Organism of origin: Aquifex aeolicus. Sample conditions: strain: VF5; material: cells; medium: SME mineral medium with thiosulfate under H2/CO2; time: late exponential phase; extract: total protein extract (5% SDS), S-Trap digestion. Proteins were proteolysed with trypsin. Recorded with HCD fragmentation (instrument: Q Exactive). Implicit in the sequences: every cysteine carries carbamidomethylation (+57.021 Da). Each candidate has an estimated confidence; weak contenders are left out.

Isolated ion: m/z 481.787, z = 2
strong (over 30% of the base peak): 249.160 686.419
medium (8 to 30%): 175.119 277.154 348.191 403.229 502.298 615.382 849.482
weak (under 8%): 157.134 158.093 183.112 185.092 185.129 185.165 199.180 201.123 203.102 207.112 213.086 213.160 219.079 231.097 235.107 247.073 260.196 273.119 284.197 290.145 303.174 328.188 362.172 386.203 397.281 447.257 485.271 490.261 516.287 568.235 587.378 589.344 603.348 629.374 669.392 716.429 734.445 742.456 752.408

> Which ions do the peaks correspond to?
y6 (686.419); a2 (249.160); y5 (615.382); b2 (277.154); y4 (502.298); y7 (849.482); y1 (175.119); b3 (348.191); y3 (403.229); y3-NH3 (386.203); internal-ALV (284.197); internal-YA (235.107); internal-AL (185.129); internal-AL-CO (157.134); internal-YA-CO (207.112); y2-NH3 (273.119); internal-LV-CO (185.165); y2 (290.145); internal-LV (213.160); y6-NH3 (669.392); y4-NH3 (485.271); y1-NH3 (158.093); internal-VLD (328.188); internal-YALV (447.257); internal-ALVL (397.281)

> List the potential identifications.
* LYALVLDR (prob. 99%)

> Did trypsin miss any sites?
It has none.

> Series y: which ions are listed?
y1, y2, y3, y4, y5, y6 and y7.

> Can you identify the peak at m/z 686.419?
The annotation at m/z 686.419 is y6, which stands for the last 6 residues (ALVLDR), charge 1+.